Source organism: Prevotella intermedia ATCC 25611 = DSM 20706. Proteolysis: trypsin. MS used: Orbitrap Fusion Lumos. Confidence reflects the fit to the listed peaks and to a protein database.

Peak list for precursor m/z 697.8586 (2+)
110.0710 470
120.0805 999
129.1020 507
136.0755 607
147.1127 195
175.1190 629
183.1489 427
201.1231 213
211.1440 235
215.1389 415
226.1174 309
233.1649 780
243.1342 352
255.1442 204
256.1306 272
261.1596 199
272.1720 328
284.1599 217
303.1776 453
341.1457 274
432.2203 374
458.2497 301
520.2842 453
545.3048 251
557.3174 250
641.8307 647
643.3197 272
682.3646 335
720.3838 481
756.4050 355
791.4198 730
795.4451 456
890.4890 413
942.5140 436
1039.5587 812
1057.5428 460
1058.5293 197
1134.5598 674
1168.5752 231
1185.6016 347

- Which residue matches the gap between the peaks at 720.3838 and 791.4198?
  The gap comes to 71.0360. The residue that fits is alanine (A), residue mass 71.0371.

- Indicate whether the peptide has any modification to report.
  The answer is no.

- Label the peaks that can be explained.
  175.1190  y1
272.1720  y2
458.2497  y3
557.3174  y4
720.3838  y5
791.4198  y6
890.4890  y7
1134.5598  y9
261.1596  b2
255.1442  y2-17
233.1649  a2
120.0805  imm F
136.0755  imm Y

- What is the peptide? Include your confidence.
  LFDEVAYVWPR, probability 99%

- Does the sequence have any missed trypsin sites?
  No, none.

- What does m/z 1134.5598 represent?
  m/z 1134.5598 is y9: the last 9 residues (DEVAYVWPR), charge 1+.

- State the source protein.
  Oxaloacetate decarboxylase (CUB97_02835, A0A2M8M7V3), residues 342 to 352 (shared; other genes: 10).